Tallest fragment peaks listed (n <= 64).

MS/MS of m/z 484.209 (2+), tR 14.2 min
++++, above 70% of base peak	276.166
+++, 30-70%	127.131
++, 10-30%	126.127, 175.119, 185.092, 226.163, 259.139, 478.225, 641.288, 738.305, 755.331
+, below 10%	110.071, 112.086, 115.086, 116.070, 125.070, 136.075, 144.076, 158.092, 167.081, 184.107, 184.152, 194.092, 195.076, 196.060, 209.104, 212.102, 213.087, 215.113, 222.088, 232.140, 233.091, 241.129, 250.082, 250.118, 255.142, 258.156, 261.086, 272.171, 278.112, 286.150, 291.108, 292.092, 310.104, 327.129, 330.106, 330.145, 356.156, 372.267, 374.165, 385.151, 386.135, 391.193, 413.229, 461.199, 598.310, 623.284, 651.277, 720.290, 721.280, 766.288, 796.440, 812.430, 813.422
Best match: DPNYSDTR 99%
Chemical formula: C39H58N12O17
Cleavages seen: 6 of 7
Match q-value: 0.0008
Protein's organism: Actinosynnema pretiosum
Order not shown by the fragments: D1-P2
Assigned peaks: 175.12 = y1 +R | 276.17 = y2 +T | 391.19 = y3 +D | 478.23 = y4 +S | 641.29 = y5 +Y | 755.33 = y6 +N | 213.09 = b2 +DP | 327.13 = b3 +N | 158.09 = y1-NH3 | 258.16 = y2-H2O | 259.14 = y2-NH3 | 374.17 = y3-NH3 | 461.20 = y4-NH3 | 738.31 = y6-NH3 | 195.08 = b2-H2O | 310.10 = b3-NH3 | 185.09 = a2 | 184.11 = internal PN-CO | 212.10 = internal PN | 250.12 = internal NY-CO | 278.11 = internal NY | 112.09 = imm. R-NH3 | 136.08 = imm. Y

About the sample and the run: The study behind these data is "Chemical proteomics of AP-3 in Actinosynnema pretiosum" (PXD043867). Species of origin: Actinosynnema pretiosum. Conditions of this sample: strain: ATCC 31280; material: mycelium cell lysate; genotype: wild type; extract: photoaffinity probe pull-down, streptavidin enrichment; tmt mix: dead-YNE control probe (126) and QG-YNE AP-3 probe (127). The proteins were cleaved with trypsin. Run on Orbitrap Fusion Lumos, fragmented with HCD.